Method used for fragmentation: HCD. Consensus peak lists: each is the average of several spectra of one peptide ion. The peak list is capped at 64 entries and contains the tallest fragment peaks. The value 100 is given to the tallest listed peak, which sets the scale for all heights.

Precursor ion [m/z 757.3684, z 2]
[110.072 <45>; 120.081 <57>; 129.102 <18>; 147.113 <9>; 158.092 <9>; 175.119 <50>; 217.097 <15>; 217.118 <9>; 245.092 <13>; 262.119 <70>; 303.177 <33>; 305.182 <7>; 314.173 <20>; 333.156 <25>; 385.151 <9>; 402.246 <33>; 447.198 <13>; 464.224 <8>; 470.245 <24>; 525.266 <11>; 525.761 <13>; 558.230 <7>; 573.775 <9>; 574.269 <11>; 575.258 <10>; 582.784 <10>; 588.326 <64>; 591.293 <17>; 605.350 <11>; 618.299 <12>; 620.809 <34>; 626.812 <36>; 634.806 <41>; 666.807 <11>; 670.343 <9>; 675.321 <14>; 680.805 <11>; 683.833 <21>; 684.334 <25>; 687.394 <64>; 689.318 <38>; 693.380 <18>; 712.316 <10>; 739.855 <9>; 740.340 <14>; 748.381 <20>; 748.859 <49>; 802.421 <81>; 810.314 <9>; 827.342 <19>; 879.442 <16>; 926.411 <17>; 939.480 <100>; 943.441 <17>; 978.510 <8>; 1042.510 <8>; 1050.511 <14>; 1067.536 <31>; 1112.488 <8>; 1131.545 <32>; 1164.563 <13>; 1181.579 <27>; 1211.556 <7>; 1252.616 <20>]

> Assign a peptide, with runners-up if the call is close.
FNANQHDVWVQR
Assignment confidence: confident

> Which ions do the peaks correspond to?
y7 = 939.48, y6 = 802.42, b2 = 262.12, y4 = 588.33, y5 = 687.39, imm F = 120.08, y1 = 175.12, prec-NH3++ = 748.86, imm H = 110.07, y10++ = 626.81, y3 = 402.25, y2 = 303.18, y8 = 1067.54, y9 = 1181.58, b3 = 333.16, y11++ iso1 = 684.33, y7++ = 470.25, y11++ = 683.83, y10 = 1252.62, b7 = 827.34, y9++ = 591.29, b8 = 926.41, y8-NH3 = 1050.51, y11-NH3++ = 675.32, b4 = 447.20, y9-NH3 = 1164.56, y8-NH3++ = 525.76, b2-NH3 = 245.09, y10-NH3++ = 618.30, y8-H2O++ = 525.27, b6 = 712.32, b5 = 575.26, y9-NH3++ = 582.78, y1-NH3 = 158.09, b7-NH3 = 810.31, b9 = 1112.49, b5-NH3 = 558.23, b10 = 1211.56

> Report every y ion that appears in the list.
y1, y2, y3, y4, y5, y6, y7, y8, y9, y10 and y11.

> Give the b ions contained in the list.
b2, b3, b4, b5, b6, b7, b8, b9 and b10.

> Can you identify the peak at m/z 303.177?
Peak at m/z 303.177, assigned y2: the last 2 residues (QR), charge 1+.

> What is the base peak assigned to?
For m/z 939.480, the assignment is y7: the last 7 residues (HDVWVQR), charge 1+.